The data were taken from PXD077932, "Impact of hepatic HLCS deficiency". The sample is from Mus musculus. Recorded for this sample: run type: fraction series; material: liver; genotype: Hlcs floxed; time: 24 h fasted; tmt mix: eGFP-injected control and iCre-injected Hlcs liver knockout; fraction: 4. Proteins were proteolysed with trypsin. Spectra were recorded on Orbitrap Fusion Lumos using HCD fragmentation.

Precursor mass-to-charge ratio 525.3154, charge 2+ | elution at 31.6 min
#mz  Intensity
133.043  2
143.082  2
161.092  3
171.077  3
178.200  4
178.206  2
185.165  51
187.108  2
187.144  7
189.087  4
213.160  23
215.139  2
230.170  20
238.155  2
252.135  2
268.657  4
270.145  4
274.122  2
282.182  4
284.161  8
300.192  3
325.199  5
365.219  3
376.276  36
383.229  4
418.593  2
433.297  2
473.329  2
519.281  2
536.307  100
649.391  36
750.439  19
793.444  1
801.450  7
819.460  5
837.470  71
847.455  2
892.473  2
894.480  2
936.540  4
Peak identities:
376.276	y1 +K[TMT6plex]
536.307	y2 +C[Carbamidomethyl]
649.391	y3 +L
750.439	y4 +T
837.470	y5 +S
936.540	y6 +V
213.160	b2 +IV
300.192	b3 +S
519.281	y2-NH3
819.460	y5-H2O
282.182	b3-H2O
383.229	b4-H2O
185.165	a2
161.092	internal ST-CO
171.077	internal ST-H2O
187.108	internal VS
187.144	internal TL-CO
189.087	internal ST
215.139	internal TL
274.122	internal LC[Carbamidomethyl]
133.043	Imm-C(cam)
230.170	tag ion
Top hit: IVSTLC[Carbamidomethyl]K[TMT6plex], 99%
PTMs: carbamidomethylation on C6 and a TMT 6/10/11-plex tag on K7; Monoisotopic mass: 1048.6154 Da; Error: +0.8 ppm; Intensity explained: 88%; Backbone bonds with an ion: 6 of 6; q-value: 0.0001; From protein: Atypical kinase COQ8A, mitochondrial (Coq8a, Q60936); Location: 260-266; Taxon: Mus musculus; Residues whose order the peaks leave open: none